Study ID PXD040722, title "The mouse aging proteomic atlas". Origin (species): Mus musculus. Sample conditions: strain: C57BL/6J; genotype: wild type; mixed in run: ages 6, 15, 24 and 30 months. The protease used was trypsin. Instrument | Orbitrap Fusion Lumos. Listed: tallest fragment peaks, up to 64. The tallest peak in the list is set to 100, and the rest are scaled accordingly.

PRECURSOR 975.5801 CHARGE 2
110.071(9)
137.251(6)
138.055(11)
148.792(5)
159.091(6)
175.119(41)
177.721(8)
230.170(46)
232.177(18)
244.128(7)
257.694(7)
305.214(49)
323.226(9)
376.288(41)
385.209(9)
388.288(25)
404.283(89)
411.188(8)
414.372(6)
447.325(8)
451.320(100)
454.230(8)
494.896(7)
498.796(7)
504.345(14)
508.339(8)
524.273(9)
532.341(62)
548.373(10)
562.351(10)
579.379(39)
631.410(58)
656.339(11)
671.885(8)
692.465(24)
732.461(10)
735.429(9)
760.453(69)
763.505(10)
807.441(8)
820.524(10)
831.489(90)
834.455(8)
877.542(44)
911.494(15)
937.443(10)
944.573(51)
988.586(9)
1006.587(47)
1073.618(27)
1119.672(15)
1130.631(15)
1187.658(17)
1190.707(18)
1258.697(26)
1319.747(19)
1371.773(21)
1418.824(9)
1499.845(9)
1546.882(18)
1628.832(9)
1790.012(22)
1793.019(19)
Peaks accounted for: y1 +K(+304.21) at 451.32, y2 +Q at 579.38, y3 +L at 692.47, y4 +A at 763.51, y5 +G at 820.52, y6 +G at 877.54, y7 +E at 1006.59, y8 +I at 1119.67, y9 +A at 1190.71, y10 +E at 1319.75, y11 +V at 1418.82, y12 +Q at 1546.88, b1 +(+304.21)-V at 404.28, b2 +Q at 532.34, b3 +V at 631.41, b4 +E at 760.45, b5 +A at 831.49, b6 +I at 944.57, b7 +E at 1073.62, b8 +G at 1130.63, b9 +G at 1187.66, b10 +A at 1258.70, b11 +L at 1371.77, b12 +Q at 1499.85, y2-NH3 at 562.35, a1 at 376.29, a2 at 504.35, a4 at 732.46, whole tag at 305.21
Potential peptides:
1. (+304.21)-VQVEAIEGGALQK(+304.21) (confidence 99%)
PTMs: a TMTpro tag on the N-terminus and a TMTpro tag on K13
Calculated mass: 1949.1443 Da
Mass error: +0.7 ppm
Matched intensity: 71%
Cleavages seen: 12 of 12
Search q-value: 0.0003
Organism: Mus musculus
Measured neutral mass: 1949.146 Da
Residues whose order the peaks leave open: none